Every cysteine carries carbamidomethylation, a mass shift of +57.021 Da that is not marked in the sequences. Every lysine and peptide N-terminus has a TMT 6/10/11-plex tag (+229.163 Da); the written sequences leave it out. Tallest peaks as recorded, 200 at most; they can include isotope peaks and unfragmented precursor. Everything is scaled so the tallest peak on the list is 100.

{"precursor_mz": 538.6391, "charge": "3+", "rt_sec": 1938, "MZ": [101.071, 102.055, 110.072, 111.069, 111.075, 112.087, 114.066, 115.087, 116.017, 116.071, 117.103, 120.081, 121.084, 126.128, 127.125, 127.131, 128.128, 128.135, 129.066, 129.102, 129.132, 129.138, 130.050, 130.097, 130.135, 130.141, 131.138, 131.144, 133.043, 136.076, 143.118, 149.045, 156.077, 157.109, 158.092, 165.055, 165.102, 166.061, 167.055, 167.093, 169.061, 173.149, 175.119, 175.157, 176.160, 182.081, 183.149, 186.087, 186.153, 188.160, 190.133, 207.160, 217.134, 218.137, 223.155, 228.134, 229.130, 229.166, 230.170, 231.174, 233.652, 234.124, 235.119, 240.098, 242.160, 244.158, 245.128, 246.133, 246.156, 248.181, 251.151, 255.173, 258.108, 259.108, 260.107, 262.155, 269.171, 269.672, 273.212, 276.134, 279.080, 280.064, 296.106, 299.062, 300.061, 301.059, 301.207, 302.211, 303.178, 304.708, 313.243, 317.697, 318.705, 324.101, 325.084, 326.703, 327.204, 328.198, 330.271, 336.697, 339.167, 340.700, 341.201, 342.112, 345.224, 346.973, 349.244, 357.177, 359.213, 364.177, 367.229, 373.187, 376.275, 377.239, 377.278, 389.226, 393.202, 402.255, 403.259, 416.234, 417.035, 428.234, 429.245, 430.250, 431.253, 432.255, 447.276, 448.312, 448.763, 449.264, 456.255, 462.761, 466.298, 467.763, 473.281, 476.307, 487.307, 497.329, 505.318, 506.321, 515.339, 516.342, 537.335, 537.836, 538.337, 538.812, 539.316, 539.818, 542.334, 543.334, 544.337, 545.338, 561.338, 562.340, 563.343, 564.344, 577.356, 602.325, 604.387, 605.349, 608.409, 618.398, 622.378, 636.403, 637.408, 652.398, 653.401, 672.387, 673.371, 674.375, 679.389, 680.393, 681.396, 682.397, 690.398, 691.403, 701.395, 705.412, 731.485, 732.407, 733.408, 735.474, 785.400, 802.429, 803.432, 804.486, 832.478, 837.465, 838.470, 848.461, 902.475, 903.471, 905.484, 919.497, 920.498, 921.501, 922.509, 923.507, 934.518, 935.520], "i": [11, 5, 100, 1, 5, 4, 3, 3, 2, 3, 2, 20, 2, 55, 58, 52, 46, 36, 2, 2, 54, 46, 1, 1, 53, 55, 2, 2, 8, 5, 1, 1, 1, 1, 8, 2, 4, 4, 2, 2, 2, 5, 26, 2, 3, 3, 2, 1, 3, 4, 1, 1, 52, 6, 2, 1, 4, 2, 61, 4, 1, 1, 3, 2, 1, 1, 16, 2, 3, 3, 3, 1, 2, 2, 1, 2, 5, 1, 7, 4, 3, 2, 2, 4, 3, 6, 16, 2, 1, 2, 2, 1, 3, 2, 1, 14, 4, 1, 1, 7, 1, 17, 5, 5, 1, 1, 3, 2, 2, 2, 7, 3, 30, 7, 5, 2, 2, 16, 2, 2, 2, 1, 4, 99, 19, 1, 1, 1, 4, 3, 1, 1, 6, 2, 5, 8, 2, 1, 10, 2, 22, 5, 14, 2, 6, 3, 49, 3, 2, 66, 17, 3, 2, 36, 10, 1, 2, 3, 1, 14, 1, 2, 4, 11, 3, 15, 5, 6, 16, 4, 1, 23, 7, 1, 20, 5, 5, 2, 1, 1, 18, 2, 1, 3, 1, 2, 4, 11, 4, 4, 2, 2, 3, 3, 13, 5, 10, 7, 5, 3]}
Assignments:
Q immonium	101.07
E immonium	102.06
H immonium	110.07
H immonium iso1	111.08
F immonium	120.08
F immonium iso1	121.08
reporter	126.13
reporter	127.13
reporter	127.13
reporter	128.13
reporter	128.14
reporter	129.13
reporter	129.14
reporter	130.14
reporter	130.14
reporter	131.14
reporter	131.14
internal-QG-CO	158.09
internal-QG	186.09
internal-PF-CO	217.13
internal-PF-CO iso1	218.14
internal-IH-CO	223.16
whole tag	230.17
whole tag iso1	231.17
internal-HP	235.12
y2-H2O++	244.16
internal-PF	245.13
internal-PF iso1	246.13
internal-IH	251.15
a1	273.21
internal-FQ	276.13
b1	301.21
b1 iso1	302.21
y4-H2O++	336.70
b4++	340.70
b4++ iso1	341.20
internal-PFQ	373.19
y1	376.28
y1 iso1	377.28
b5++	389.23
a2	402.26
a2 iso1	403.26
b2	430.25
b2 iso1	431.25
b2 iso2	432.26
b6++	462.76
y6++	467.76
y2-H2O	487.31
y2	505.32
y2 iso1	506.32
a3	515.34
a3 iso1	516.34
b3	543.33
b3 iso1	544.34
b3 iso2	545.34
y3	562.34
y3 iso1	563.34
y3 iso2	564.34
a4	652.40
a4 iso1	653.40
y4-H2O	672.39
y4-NH3	673.37
y4-NH3 iso1	674.38
b4	680.39
b4 iso1	681.40
b4 iso2	682.40
y4	690.40
y4 iso1	691.40
y5	837.47
y5 iso1	838.47
y6	934.52
y6 iso1	935.52
Proposed sequence: AEIHPFQGEK (very strong, 99%)
Theoretical neutral mass: 1612.8979 Da
Bonds covered: 9 of 9
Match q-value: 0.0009
Taxon: Homo sapiens
Residues the ladder does not order: none
Apparently also in the isolation window: FVEQVAR, 2+, precursor 539.32. Ions: y1 175.12, y2 246.16, y3 345.22, y4 473.28, b2 476.31, y5 602.33, b3 605.35, y6 701.40, b4 733.41, b5 832.48

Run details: Species: Homo sapiens. The protease used was trypsin. Fragment spectra were generated by HCD and measured on Q Exactive.